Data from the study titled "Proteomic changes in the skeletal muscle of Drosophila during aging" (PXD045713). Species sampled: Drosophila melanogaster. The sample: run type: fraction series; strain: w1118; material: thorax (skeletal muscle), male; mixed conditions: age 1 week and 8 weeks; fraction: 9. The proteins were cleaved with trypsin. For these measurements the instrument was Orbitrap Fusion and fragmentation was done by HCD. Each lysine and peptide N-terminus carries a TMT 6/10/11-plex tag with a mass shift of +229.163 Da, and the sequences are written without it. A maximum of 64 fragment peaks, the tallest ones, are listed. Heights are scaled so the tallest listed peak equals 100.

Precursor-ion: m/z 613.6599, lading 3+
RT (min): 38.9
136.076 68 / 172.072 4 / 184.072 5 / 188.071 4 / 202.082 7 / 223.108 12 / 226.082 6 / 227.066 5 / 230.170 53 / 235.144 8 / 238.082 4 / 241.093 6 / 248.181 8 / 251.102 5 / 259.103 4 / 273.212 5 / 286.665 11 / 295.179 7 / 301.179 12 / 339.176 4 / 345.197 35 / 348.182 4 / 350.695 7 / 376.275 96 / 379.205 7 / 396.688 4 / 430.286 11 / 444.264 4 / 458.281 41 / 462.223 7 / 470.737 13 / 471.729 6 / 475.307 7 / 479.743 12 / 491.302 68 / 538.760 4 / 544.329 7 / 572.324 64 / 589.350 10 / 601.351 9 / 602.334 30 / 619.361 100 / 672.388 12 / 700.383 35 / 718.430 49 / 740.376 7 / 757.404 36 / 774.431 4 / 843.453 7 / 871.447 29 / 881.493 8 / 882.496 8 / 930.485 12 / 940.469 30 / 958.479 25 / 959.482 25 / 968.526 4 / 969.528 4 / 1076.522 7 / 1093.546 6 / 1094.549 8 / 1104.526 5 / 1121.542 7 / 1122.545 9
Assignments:
* 376.275 = y(1)
* 491.302 = y(2)
* 619.361 = y(3)
* 718.430 = y(4)
* 881.493 = y(5)
* 968.526 = y(6)
* 345.197 = b(1)
* 458.281 = b(2)
* 572.324 = b(3)
* 700.383 = b(4)
* 757.404 = b(5)
* 871.447 = b(6)
* 958.479 = b(7)
* 1121.542 = b(8)
* 601.351 = y(3)-H2O
* 602.334 = y(3)-NH3
* 301.179 = y(3)-H2O++
* 740.376 = b(5)-NH3
* 940.469 = b(7)-H2O
* 430.286 = a(2)
* 544.329 = a(3)
* 672.388 = a(4)
* 843.453 = a(6)
* 930.485 = a(7)
* 1093.546 = a(8)
* 172.072 = int(GN)
* 184.072 = int(NS-H2O)
* 202.082 = int(NS)
* 223.108 = int(SY-CO)
* 241.093 = int(GNS-H2O)
* 251.102 = int(SY)
* 259.103 = int(GNS)
* 136.076 = Imm-Y
* 230.170 = intact tag
* 882.496 = y(5) isotope
* 959.482 = b(7) isotope
* 969.528 = y(6) isotope
* 1122.545 = b(8) isotope
Top candidate: DLNQGNSYVQDK
Posterior probability: 99%
Mods: only the fixed ones
Chemical formula: C73[13C]8H129N19[15N]2O27
Calculated mass: 1837.9576 Da
Mass error: +0.2 ppm
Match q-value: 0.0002